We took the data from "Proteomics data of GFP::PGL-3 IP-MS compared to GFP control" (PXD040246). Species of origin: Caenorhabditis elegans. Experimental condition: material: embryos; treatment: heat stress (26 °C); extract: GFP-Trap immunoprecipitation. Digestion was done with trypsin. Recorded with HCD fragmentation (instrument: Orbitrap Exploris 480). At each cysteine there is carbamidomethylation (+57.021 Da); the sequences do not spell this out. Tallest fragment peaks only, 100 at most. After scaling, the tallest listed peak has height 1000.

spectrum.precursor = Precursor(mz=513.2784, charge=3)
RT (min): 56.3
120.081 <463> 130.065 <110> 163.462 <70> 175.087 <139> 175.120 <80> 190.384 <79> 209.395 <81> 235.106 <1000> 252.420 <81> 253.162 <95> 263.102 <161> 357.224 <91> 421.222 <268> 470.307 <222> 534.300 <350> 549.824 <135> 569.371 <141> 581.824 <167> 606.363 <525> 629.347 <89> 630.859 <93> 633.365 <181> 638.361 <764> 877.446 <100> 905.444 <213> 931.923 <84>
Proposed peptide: DFLRPFEVIM[Oxidation]VR
P(correct): 99%
Formula: C71H112N18O18S | Intensity explained: 84% | Cleavages seen: 7 of 11 | Order taken from the database: D1-F2, R4-P5, F6-E7, M10-V11
Fragment matches:
- 120.08: imm F
- 175.12: y1
- 235.11: a2
- 263.10: b2
- 357.22: y3-64
- 421.22: y3
- 470.31: y4-64
- 534.30: y4
- 549.82: y9-64(2+)
- 569.37: y5-64
- 581.82: y9(2+)
- 606.36: y10-64(2+)
- 629.35: b5
- 633.37: y5
- 638.36: y10(2+)
- 905.44: b7